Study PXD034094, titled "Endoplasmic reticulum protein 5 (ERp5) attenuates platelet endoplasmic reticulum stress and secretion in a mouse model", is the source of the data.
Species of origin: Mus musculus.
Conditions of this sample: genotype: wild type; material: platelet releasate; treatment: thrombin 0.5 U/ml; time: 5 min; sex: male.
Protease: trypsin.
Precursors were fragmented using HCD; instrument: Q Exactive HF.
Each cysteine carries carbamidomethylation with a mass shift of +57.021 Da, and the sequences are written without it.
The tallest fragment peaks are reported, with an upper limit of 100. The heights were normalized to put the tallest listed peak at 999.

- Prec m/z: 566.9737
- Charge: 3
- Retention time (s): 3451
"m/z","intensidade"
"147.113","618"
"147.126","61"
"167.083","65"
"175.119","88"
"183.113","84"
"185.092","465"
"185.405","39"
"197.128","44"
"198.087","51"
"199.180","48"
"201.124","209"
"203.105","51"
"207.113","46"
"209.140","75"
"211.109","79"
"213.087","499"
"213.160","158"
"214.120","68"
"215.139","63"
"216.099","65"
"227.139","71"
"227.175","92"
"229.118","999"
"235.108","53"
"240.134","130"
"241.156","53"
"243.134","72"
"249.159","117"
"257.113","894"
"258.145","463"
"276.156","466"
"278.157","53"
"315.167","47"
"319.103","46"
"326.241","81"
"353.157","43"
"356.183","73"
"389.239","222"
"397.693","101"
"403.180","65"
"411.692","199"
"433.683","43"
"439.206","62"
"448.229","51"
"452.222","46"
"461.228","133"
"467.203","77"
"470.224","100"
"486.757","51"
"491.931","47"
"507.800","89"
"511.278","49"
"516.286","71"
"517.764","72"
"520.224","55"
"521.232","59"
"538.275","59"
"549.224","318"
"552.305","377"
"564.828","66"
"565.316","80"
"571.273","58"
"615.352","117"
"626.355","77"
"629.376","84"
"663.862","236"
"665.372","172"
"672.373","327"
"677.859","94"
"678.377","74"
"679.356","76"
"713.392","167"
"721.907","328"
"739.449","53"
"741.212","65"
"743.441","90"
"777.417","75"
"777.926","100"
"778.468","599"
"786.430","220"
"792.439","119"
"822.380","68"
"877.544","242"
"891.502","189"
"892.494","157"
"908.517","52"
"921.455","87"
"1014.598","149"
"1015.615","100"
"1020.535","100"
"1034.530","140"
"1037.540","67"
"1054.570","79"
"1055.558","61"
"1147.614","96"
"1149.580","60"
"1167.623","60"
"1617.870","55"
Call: [Delta:H(2)C(2)]-TEVNTNHVLIYIEK [80%]
Precursor neutral mass: 1697.899 Da
Ion assignments:
147.113  y1
198.087  NT-H2O internal
199.180  LI-CO internal
213.160  VL internal
214.120  VN internal
215.139  IE-CO internal
216.099  NT internal
227.175  LI internal
229.118  a2
243.134  IE internal
257.113  b2
258.145  y2-H2O
276.156  y2
315.167  VNT internal
353.157  TNH internal
356.183  b3
389.239  y3
403.180  b7-NH3²⁺
411.692  b7²⁺
452.222  b4-H2O
461.228  b8²⁺
467.203  NTNH internal
470.224  b4
507.800  y8²⁺
517.764  b9²⁺
552.305  y4
564.828  y9²⁺
571.273  b5
615.352  y10²⁺
663.862  y11-NH3²⁺
672.373  y11²⁺
713.392  y12-NH3²⁺
721.907  y12²⁺
777.417  y13-H2O²⁺
777.926  y13-NH3²⁺
778.468  y6
786.430  y13²⁺
822.380  b7
877.544  y7
921.455  b8
1014.598  y8
1034.530  b9
1147.614  b10